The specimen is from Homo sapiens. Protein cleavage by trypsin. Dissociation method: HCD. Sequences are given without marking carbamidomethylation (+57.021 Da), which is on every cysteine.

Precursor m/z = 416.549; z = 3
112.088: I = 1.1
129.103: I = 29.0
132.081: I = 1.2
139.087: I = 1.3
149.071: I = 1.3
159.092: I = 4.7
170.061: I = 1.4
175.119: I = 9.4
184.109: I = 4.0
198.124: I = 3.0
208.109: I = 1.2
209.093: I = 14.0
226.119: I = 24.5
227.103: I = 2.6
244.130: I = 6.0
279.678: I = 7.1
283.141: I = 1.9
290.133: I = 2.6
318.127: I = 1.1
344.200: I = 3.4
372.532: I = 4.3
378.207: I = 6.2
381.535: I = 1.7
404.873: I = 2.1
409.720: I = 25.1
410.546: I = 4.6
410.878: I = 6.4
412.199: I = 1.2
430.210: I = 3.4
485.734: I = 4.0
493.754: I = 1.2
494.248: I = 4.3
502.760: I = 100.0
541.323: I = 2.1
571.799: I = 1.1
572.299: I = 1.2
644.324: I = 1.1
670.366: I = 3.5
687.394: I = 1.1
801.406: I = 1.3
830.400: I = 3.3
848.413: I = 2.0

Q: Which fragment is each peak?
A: 502.760 y7²⁺ | 409.720 y6²⁺ | 226.119 b2-H2O | 175.119 y1 | 279.678 y4²⁺ | 410.878 parent-NH3³⁺ | 378.207 y8³⁺ | 244.130 b2 | 159.092 W immonium | 410.546 parent-H2O³⁺ | 494.248 y7-NH3²⁺ | 670.366 y5-NH3 | 344.200 y5²⁺ | 430.210 b3 | 290.133 WM-CO internal | 227.103 b2-NH3 | 541.323 y4-NH3 | 801.406 y6-NH3 | 493.754 y7-H2O²⁺ | 412.199 b3-H2O | 112.088 R-NH3 immonium | 687.394 y5 | 318.127 WM internal

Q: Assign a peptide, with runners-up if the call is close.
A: DKWMENLRR
Confidence: 99%
Other candidates: none